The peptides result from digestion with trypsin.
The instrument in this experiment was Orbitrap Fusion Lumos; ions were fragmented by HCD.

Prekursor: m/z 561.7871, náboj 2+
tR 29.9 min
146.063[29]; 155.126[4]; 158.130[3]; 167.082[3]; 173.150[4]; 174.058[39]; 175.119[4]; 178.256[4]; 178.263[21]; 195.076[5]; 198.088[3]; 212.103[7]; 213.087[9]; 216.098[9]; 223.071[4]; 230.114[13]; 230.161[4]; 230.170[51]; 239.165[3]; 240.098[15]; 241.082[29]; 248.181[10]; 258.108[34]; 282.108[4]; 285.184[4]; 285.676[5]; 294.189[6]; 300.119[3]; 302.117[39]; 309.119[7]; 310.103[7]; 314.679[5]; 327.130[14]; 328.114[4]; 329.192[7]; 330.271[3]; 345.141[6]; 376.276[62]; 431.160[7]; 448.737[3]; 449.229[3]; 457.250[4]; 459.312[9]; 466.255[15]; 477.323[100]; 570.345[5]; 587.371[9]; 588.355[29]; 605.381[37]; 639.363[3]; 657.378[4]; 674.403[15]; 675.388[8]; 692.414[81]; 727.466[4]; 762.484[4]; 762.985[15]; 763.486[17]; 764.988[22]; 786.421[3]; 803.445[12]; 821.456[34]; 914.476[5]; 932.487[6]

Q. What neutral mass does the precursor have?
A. Neutral mass = 2 × (m/z − 1.00728) = 1121.560 Da.

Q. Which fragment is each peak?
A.
376.28 → y1 +K(+229.16)
477.32 → y2 +T
605.38 → y3 +Q
692.41 → y4 +S
821.46 → y5 +E
174.06 → b1 +(+42.01)-M
302.12 → b2 +Q
431.16 → b3 +E
459.31 → y2-H2O
587.37 → y3-H2O
588.36 → y3-NH3
674.40 → y4-H2O
675.39 → y4-NH3
803.45 → y5-H2O
932.49 → y6-NH3
466.26 → y6-H2O++
146.06 → a1
198.09 → internal-SQ-H2O
212.10 → internal-QT-H2O
216.10 → internal-SQ
230.11 → internal-QT
240.10 → internal-QE-H2O
258.11 → internal-QE
327.13 → internal-QES-H2O
345.14 → internal-QES
230.17 → whole tag

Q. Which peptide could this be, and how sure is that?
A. (+42.01)-MQESQTK(+229.16)
Confidence: 99%

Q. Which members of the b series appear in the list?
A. b1, b2 and b3.

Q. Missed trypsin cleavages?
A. Missed sites: 0.